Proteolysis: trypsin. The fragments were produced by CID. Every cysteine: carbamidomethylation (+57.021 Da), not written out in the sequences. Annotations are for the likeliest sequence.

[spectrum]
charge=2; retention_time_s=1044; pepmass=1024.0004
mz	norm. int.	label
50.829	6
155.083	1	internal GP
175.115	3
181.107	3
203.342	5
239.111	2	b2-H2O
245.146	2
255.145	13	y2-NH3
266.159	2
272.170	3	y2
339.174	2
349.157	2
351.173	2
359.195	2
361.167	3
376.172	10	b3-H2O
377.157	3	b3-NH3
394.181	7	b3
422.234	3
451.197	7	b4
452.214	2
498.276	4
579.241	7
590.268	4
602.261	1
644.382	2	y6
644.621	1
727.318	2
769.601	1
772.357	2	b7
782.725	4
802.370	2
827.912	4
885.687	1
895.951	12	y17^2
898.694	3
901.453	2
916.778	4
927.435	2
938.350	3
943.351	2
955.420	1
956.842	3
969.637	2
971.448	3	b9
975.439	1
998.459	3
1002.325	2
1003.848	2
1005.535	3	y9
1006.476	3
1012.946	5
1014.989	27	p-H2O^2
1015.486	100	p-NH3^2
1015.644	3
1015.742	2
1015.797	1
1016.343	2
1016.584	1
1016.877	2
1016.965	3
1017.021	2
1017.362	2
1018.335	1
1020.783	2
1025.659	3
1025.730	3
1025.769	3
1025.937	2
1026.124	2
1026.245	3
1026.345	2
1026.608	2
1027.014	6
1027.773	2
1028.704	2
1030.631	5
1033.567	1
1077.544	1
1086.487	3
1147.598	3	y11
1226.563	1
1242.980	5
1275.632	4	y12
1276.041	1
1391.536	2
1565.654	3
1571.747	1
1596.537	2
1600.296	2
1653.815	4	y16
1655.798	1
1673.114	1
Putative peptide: QQHGPSHQAAMVMALTSPR (99%)
Mods: none | Molecular formula: C85H139N29O26S2 | Intensity explained: 52% | Observed mass: 2045.986 Da | Residues the ladder does not order: P5-H7, M11-M13, A14-S17, P18-R19